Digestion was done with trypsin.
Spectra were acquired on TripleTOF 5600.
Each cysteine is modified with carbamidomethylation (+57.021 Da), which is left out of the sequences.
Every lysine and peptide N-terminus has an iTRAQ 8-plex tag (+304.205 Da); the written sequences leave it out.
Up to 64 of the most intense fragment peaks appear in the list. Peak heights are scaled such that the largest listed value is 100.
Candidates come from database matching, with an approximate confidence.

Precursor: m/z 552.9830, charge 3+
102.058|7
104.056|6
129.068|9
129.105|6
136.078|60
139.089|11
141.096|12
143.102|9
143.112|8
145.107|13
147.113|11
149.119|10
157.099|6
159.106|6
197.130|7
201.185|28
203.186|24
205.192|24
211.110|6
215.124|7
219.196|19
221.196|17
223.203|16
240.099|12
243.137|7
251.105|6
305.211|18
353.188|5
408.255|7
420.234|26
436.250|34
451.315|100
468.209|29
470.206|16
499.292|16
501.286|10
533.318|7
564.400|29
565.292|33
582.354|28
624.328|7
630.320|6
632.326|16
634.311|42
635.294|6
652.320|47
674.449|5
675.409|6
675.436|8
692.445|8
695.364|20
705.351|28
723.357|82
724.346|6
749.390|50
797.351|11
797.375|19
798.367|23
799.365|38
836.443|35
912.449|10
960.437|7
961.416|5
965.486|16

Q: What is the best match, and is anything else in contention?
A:
1. MESALEQLK - firm

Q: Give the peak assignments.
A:
- y1, 451.315
- y2, 564.400
- b1, 436.250
- b2, 565.292
- b3, 652.320
- b4, 723.357
- b5, 836.443
- b6, 965.486
- y3-H2O, 674.449
- y3-NH3, 675.436
- b3-H2O, 634.311
- b4-H2O, 705.351
- a1, 408.255
- a3, 624.328
- a4, 695.364
- intact tag, 305.211